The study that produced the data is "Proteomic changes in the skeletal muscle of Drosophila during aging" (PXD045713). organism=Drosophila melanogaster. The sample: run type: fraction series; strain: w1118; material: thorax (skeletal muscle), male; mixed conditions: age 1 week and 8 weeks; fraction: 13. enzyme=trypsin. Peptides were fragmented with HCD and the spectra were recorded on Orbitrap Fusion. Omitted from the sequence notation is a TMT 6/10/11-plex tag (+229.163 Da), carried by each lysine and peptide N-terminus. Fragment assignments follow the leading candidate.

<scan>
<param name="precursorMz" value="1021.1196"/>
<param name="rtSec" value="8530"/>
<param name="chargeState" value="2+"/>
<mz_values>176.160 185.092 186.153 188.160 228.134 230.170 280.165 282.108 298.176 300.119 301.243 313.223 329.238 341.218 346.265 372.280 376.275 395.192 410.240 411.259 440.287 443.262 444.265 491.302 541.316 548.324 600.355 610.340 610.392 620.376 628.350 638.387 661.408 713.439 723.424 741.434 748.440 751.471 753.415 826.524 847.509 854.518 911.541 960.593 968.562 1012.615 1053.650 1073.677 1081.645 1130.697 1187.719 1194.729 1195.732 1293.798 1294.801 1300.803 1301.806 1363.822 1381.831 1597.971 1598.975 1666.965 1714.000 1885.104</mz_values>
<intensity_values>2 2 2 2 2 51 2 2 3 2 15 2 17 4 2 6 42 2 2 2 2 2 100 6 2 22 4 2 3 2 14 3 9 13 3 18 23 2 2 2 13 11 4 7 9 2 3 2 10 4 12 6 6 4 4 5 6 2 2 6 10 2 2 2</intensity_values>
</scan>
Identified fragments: y1 376.275, y2 491.302, y3 548.324, y4 661.408, y5 748.440, y6 847.509, y7 960.593, y8 1073.677, y9 1130.697, y10 1187.719, y11 1300.803, y14 1597.971, b1 329.238, b2 444.265, b3 541.316, b4 628.350, b5 741.434, b6 854.518, b7 911.541, b8 968.562, b9 1081.645, b10 1194.729, b11 1293.798, b4-H2O 610.340, b5-H2O 723.424, a1 301.243, a4 600.355, a5 713.439, a6 826.524, a9 1053.650, precursor-NH3 2+ 1012.615, internal PS 185.092, internal IGG 228.134, internal PSI-H2O 280.165, internal DPS-H2O 282.108, internal PSI 298.176, internal DPS 300.119, internal IIGG 341.218, internal PSII 411.259, cleaved tag 230.170, b10 iso1 1195.732, b11 iso1 1294.801, y11 iso1 1301.806, y14 iso1 1598.975
Proposed peptide: VDPSIIGGLIVSIGDK
Match probability: 0.99
Chemical formula: C87[13C]8H163N19[15N]2O27 | Theoretical neutral mass: 2040.2236 Da | Mass error: +0.5 ppm | Intensity explained: 92% | Bonds covered: 15 of 15 | Order not fixed by the main ion series: none